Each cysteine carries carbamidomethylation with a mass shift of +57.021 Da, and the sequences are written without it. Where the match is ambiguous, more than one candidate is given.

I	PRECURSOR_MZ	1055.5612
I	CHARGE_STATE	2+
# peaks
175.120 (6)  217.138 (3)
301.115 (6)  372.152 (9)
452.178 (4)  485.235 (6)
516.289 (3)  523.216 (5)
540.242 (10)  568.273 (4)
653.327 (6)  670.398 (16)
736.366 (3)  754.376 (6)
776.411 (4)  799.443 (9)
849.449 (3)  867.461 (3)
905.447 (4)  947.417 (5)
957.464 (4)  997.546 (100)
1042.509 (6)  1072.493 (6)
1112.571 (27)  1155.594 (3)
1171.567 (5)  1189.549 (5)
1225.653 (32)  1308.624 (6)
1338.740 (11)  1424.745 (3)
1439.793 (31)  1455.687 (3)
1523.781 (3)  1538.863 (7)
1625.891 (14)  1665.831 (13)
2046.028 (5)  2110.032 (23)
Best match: GDQALSVTILDPTPSVAAAQR
Est. probability: 99%
Modifications: none
Calculated mass: 2109.1066 Da
Error: +0.6 ppm
Backbone bonds with an ion: 12 of 20
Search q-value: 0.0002
Protein: Cold shock-like protein CspD (cspD, A0ABY3Z2A1)
Protein positions: 56-76
Measured neutral mass: 2109.108 Da
Residues the ladder does not order: G1-Q3, P12-T13, P14-V16, A17-Q20
Fragment matches:
ion	m/z
y10+	997.546
y12+	1225.653
y14+	1439.793
y11+	1112.571
y16+	1625.891
y13+	1338.740
b4+	372.152
y8+	799.443
y15+	1538.863
b7-H2O+	653.327
y1+	175.120
b5+	485.235
b3+	301.115
b8-H2O+	754.376
y5+	516.289
b9-H2O+	867.461

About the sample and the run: Sampled organism(s): Streptomyces rimosus subsp. rimosus. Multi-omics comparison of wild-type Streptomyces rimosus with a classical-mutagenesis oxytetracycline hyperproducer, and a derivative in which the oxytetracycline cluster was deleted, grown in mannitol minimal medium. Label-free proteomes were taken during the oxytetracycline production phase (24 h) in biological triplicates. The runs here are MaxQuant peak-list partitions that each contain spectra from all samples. Conditions of this sample: material: cells. Proteins were digested with trypsin. The data come from Q Exactive HF. Processing: isotope clusters collapsed and converted to charge 1; other peaks left as measured.